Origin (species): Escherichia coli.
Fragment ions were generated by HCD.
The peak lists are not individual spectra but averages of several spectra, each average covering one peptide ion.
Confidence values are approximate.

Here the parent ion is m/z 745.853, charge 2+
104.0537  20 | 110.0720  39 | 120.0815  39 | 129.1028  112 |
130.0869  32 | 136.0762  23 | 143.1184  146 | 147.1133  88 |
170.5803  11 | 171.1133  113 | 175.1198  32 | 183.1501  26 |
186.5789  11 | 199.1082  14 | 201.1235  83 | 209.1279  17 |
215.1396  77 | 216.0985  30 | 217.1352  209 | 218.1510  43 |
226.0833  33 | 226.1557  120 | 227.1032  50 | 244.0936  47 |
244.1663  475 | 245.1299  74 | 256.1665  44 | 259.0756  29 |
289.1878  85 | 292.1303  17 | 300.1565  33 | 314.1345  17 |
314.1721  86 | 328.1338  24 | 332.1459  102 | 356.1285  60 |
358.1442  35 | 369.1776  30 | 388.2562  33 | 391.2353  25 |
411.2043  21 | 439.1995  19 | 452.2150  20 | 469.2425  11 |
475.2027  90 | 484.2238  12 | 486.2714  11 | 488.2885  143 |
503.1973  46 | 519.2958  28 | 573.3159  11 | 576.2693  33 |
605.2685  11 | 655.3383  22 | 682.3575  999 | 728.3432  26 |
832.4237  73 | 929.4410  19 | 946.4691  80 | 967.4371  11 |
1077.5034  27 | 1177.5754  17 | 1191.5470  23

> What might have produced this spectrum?
GLENMNSPEMVAAK (99%)

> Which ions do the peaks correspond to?
143.1184 is a2, 171.1133 is b2, 129.1028 is y1-H2O, 147.1133 is y1, 289.1878 is y3, 201.1235 is y2-NH3, 946.4691 is y9, 832.4237 is y8, 218.1510 is y2, 358.1442 is int(PEM), 388.2562 is y4, 300.1565 is b3, 130.0869 is y1-NH3, 519.2958 is y5, 1077.5034 is y10, 1191.5470 is y11, 104.0537 is imm(M), 929.4410 is y9-NH3, 314.1345 is int(SPE)

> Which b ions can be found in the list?
b2 and b3.

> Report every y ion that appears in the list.
y1, y2, y3, y4, y5, y8, y9, y10 and y11.

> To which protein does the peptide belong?
Small ribosomal subunit protein uS5 (rpsE, P0A7W1), residues 143 to 156.

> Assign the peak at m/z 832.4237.
You are looking at y8 at m/z 832.4237, which corresponds to the last 8 residues (SPEMVAAK), charge 1+.